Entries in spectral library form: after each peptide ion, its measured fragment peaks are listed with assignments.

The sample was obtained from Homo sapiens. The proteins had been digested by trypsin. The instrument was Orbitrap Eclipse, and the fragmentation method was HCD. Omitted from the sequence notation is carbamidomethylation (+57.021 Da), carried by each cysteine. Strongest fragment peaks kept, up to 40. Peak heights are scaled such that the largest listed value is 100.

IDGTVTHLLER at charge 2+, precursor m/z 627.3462
110.072 6 imm H
129.102 8
136.076 14
147.113 7
157.133 6
175.119 7 y1
183.113 10
201.124 100 a2
229.119 78 b2
292.134 6
344.146 8
355.164 6
363.168 6
367.199 12
369.179 9 b4-18
387.189 6 b4
417.244 9 y3
454.230 15
513.292 20 y9^2
530.334 12 y4
570.808 24 y10^2
595.378 16
601.299 9
618.337 8 precursor-18^2
656.349 16
667.392 18 y5
688.333 21
689.338 35
691.328 8
755.415 10
768.438 32 y6
838.402 7
867.511 12 y7
909.431 6
910.353 12
911.351 32
1023.422 7
1024.436 41
1026.416 7
1153.481 7
Assignment confidence: 0.99

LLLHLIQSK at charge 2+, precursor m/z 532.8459
84.082 73 imm K-17
86.098 73 imm L/I
110.073 44 imm H
129.104 93 y1-18
136.077 26
181.571 27
183.151 21
199.184 65 a2
215.143 33
223.158 26 internal LH-28
226.122 26
227.179 52 b2
230.153 25
234.149 30 y2
251.153 27 internal LH
344.200 18 y3-18
345.184 18 y3-17
363.225 100 y6^2
364.241 31 internal LLH
419.769 69 y7^2
427.750 22
474.762 22
475.295 56 y4
476.309 22 y8^2
477.326 33 b4
482.279 24
483.271 50
518.809 54
523.792 19
524.294 22
588.380 65 y5
590.404 25 b5
600.322 20
725.445 61 y6
736.388 78
807.460 36
823.441 29
835.456 36
838.525 43 y7
965.535 19
Assignment confidence: 0.99